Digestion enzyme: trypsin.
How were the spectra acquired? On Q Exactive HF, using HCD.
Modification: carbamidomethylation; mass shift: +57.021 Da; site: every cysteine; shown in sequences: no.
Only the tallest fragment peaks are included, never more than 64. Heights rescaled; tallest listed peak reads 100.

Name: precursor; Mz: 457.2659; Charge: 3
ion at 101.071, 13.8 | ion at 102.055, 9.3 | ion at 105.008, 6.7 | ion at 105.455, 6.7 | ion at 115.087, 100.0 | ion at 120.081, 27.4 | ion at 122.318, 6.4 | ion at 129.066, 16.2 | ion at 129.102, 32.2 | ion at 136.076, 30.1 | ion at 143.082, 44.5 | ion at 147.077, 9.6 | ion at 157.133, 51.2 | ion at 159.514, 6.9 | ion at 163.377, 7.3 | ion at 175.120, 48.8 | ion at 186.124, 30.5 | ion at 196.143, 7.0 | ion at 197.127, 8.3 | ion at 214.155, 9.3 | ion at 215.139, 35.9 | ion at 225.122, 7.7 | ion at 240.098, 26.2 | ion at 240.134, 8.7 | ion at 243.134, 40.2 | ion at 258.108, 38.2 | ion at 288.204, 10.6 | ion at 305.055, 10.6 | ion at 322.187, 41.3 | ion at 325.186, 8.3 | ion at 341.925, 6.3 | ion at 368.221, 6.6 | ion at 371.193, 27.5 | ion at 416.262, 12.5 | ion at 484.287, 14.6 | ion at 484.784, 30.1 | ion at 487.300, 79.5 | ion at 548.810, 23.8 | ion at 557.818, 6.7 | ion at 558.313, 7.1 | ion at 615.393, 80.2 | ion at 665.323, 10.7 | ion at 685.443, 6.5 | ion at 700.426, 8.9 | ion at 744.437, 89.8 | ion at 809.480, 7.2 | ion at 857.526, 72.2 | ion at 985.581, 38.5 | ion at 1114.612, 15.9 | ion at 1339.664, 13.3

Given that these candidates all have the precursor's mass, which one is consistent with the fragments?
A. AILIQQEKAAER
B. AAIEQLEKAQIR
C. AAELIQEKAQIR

B - AAIEQLEKAQIR. b and y ions that find a matching peak: 1 for A, 10 for B and 8 for C.

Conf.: confident, 99%
Fragment ions: 101.071: imm. Q | 102.055: imm. E | 115.087: a2 | 143.082: b2 | 175.120: y1 | 215.139: int(IE-CO) | 225.122: int(IE-H2O) | 240.098: int(EQ-H2O) | 243.134: int(IE) | 258.108: int(EQ) | 288.204: y2 | 371.193: int(IEQ) | 416.262: y3 | 484.287: y8-H2O^2+ | 484.784: y8-NH3^2+ | 487.300: y4 | 548.810: y9-H2O^2+ | 557.818: y9^2+ | 615.393: y5 | 744.437: y6 | 857.526: y7 | 985.581: y8